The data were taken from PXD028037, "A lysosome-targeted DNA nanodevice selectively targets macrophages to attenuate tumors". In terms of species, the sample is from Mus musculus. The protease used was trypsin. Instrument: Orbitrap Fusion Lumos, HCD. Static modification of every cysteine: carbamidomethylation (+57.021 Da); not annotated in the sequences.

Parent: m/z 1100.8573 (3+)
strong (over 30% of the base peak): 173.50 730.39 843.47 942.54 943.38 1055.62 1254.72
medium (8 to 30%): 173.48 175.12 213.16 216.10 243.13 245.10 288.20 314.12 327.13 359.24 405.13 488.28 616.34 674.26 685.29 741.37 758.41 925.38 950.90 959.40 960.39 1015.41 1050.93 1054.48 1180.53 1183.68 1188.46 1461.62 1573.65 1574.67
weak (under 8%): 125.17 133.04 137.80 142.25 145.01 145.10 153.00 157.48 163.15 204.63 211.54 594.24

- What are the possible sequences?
  (ac)-ASEIHM(ox)SEPM(ox)CLIENTEAQLVINQEALR
Confidence: 99%

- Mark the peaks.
  133.04,C(cam) immonium
175.12,y1
213.16,int(LV)
216.10,int(NT)
243.13,int(EI)
245.10,int(PM(ox))
288.20,y2
359.24,y3
405.13,int(PM(ox)C)
488.28,y4
594.24,b10++
616.34,y5
674.26,b11++
730.39,y6
843.47,y7
925.38,b8-H2O
942.54,y8
943.38,b8
950.90,b16-NH3++
1015.41,b17-NH3++
1050.93,b18-NH3++
1055.62,y9
1183.68,y10
1254.72,y11

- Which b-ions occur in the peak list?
  b8, b10 and b11.

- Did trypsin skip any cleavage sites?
  None present.

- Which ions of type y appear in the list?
  y1, y2, y3, y4, y5, y6, y7, y8, y9, y10 and y11.

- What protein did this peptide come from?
  Guanylate-binding protein 1 (Gbp1, Q01514), residues 2 to 29; number of other genes with the same peptide: 1.